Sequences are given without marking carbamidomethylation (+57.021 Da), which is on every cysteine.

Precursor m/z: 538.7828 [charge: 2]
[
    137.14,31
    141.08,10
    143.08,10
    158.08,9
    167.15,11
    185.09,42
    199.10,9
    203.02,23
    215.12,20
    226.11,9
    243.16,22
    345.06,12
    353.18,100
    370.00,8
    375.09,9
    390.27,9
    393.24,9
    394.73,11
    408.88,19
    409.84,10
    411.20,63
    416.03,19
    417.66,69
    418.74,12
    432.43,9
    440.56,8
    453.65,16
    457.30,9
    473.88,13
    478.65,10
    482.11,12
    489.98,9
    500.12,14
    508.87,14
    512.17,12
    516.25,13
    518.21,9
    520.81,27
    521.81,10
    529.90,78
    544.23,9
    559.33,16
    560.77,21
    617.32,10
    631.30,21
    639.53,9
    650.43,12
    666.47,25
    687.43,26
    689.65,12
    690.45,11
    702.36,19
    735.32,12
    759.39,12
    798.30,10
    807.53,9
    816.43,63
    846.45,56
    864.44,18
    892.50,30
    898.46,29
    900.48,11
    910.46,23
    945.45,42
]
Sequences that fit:
1. LEEQR(+10.01)PER(+10.01), probability 99%
Modifications: a heavy SILAC label on R5 and a heavy SILAC label on R8; Formula: C31[13C]12H73N7[15N]8O16; Precursor error: -1.4 ppm; Matched intensity: 39%; Bond coverage: 4 of 7; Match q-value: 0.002; Precursor neutral mass: 1075.551 Da
Peak annotations:
  167.15 y1-H2O+
  185.09 y1+
  215.12 a2+
  243.16 b2+
  353.18 y5++
  393.24 y3-H2O+
  411.20 y3+
  417.66 y6++
  529.90 prec-H2O++
  559.33 y4-H2O+
  666.47 b5+
  687.43 y5-H2O+
  892.50 b7+

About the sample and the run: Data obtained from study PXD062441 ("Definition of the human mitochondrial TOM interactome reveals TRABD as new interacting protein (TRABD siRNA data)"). Organism of origin: Homo sapiens. Protein digestion was performed with trypsin. The spectra come from Orbitrap Ascend, and fragmentation was by HCD. MS2 resolution: low (0.5 m/z tolerance).